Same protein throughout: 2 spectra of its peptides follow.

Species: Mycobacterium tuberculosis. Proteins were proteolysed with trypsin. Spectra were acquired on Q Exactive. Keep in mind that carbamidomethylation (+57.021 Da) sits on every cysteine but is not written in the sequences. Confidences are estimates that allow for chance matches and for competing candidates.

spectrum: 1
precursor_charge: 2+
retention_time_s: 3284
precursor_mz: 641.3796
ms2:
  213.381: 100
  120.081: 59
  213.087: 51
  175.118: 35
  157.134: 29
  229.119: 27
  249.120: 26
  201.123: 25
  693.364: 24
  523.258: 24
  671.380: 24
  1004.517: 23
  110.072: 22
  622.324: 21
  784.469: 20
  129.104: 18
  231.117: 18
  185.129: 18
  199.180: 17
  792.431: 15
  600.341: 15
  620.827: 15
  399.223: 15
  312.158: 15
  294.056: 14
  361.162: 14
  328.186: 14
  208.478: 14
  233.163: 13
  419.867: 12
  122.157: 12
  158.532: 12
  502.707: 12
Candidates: {"DIVAVIASPLQR": "very strong"}
Fragment ions:
* 175.118 = y1+ +R
* 600.341 = y5+
* 671.380 = y6+ +A
* 784.469 = y7+ +I
* 229.119 = b2+ +DI
* 328.186 = b3+ +V
* 399.223 = b4+ +A
* 201.123 = a2+
Further peaks fit a co-eluting peptide: EFPDVAVFSGGR, 2+, precursor 640.82. Ions: y5+ 523.258, y7+ 693.364, y8+ 792.431, y10+ 1004.517

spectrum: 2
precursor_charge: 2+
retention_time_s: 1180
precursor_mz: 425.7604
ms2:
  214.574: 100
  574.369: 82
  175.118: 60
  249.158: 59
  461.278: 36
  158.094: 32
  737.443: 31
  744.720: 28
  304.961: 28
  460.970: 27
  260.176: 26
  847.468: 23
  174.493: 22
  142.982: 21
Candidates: {"LYLTGKR": "very strong"}
Fragment ions:
* 175.118 = y1+ +R
* 461.278 = y4+ +TGK
* 574.369 = y5+ +L
* 737.443 = y6+ +Y
* 158.094 = y1-NH3+
* 249.158 = a2+

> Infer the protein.
Uncharacterized protein Rv0525 (Rv0525, O06391).

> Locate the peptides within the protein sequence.
DIVAVIASPLQR (50-61), LYLTGKR (160-166).

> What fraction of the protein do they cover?
Residues covered: 19; residues in the protein: 202; coverage: 9%.